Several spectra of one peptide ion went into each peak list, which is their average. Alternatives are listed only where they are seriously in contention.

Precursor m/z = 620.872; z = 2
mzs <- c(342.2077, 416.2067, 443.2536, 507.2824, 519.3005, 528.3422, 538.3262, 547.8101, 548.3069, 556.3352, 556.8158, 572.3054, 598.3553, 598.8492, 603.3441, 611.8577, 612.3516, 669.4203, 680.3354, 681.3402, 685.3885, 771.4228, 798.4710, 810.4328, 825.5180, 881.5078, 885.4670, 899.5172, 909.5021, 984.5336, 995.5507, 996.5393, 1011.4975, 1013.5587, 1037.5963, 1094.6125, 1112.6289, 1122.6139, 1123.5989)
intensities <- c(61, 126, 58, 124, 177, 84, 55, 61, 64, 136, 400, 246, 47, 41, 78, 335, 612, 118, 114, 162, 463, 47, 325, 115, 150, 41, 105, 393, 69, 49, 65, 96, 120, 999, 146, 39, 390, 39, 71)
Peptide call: KVNTLIRPDGK - 0.99
Chemical formula: C54H97N17O16; Calculated monoisotopic mass: 1239.7299 Da
Annotated peaks:
416.21 → y4
572.31 → y5
685.39 → y6
798.47 → y7
899.52 → y8
1013.56 → y9
507.28 → y9 2+
1112.63 → y10
556.82 → y10 2+
342.21 → b3
443.25 → b4
556.34 → b5
669.42 → b6
825.52 → b7
1037.60 → b9
519.30 → b9 2+
1094.61 → b10
547.81 → b10 2+
881.51 → y8-H2O
995.55 → y9-H2O
996.54 → y9-NH3
548.31 → y10-NH3 2+
538.33 → b5-H2O
528.34 → a5
611.86 → precursor-H2O 2+
612.35 → precursor-NH3 2+

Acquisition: The origin of the sample is Zea mays. Fragmentation was done with CID.